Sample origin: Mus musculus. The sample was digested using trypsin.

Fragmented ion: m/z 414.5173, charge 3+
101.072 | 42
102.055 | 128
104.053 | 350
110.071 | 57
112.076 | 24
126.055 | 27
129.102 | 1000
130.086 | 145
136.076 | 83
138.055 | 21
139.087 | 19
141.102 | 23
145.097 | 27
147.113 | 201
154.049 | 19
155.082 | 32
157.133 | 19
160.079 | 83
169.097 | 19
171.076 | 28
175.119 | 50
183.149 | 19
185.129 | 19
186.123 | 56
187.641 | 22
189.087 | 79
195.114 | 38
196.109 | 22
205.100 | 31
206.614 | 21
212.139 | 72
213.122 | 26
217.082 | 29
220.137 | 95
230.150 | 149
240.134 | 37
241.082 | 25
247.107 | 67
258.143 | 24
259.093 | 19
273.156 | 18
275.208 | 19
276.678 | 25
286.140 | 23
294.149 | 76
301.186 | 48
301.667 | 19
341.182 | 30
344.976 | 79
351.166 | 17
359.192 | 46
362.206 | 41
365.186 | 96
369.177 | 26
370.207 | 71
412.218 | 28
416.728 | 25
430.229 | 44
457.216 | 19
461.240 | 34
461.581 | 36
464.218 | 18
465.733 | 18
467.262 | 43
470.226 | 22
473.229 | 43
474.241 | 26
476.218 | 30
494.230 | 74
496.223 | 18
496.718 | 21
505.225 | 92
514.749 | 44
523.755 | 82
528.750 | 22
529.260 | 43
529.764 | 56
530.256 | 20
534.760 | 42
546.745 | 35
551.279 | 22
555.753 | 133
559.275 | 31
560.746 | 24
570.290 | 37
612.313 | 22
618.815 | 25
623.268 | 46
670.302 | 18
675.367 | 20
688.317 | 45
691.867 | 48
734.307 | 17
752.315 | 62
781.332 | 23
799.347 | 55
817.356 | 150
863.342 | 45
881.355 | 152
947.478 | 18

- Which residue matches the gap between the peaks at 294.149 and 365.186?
  The residue mass of alanine (A) is 71.037, which matches the gap of 71.037.

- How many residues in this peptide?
  Number of residues: 10.

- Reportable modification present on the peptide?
  Yes. To be listed: oxidation on M9.

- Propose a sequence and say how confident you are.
  MTKEEEEAM[Oxidation]K (confident, 99%)

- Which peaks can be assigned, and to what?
  imm. E (102.055) | imm. M (104.053) | y1-H2O (129.102) | y1-NH3 (130.086) | y1 (147.113) | a2 (205.100) | y2-CH4SO (230.150) | y2 (294.149) | y3-CH4SO (301.186) | int(TKE-H2O) (341.182) | int(TKE) (359.192) | y3 (365.186) | y4-CH4SO (430.229) | y8-CH4SO(2+) (473.229) | y4-H2O (476.218) | y4 (494.230) | y8-H2O(2+) (496.223) | y8-NH3(2+) (496.718) | y8(2+) (505.225) | y9-CH4SO(2+) (523.755) | y9-H2O(2+) (546.745) | y9(2+) (555.753) | y5-CH4SO (559.275) | y5 (623.268) | y6-CH4SO (688.317) | y6-H2O (734.307) | y6 (752.315) | y7-CH4SO (817.356) | y7-H2O (863.342) | y7 (881.355)

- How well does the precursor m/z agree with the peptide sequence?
  Since the calculated m/z is 414.5178, the error works out to -1.2 ppm.